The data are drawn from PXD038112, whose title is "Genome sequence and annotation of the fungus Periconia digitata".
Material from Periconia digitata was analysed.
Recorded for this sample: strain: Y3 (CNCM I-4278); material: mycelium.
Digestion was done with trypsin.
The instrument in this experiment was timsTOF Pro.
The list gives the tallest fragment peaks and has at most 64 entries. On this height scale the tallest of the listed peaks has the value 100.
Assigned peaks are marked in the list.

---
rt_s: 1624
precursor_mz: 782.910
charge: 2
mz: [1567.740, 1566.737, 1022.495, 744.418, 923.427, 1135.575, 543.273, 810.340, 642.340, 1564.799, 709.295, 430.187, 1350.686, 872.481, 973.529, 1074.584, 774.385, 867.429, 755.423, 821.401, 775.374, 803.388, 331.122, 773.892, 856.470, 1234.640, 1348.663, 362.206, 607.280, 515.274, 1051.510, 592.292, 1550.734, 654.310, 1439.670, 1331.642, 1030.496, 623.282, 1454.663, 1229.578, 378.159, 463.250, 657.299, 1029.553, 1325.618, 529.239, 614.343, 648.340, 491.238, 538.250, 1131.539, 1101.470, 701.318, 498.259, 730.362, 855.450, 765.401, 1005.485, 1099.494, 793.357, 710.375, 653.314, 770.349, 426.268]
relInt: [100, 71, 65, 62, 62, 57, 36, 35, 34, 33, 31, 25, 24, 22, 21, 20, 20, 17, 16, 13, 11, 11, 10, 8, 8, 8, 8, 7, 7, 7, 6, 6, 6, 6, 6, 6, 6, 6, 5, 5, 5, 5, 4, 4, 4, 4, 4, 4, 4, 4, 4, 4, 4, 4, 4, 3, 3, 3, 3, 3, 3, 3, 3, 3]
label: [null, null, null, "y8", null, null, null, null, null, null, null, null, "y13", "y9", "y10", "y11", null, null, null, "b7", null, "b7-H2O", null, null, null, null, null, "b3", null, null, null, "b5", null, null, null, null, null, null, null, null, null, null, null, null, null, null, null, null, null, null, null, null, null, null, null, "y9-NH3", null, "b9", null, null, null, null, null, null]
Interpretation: TLFETTQPSTLAAGK (confidence 0.99)
Modified residues: none
Formula: C69H113N17O24
Calculated monoisotopic mass: 1563.8144 Da
Explained intensity: 19%
Order not shown by the fragments: T1-L2, P8-S9, T10-K15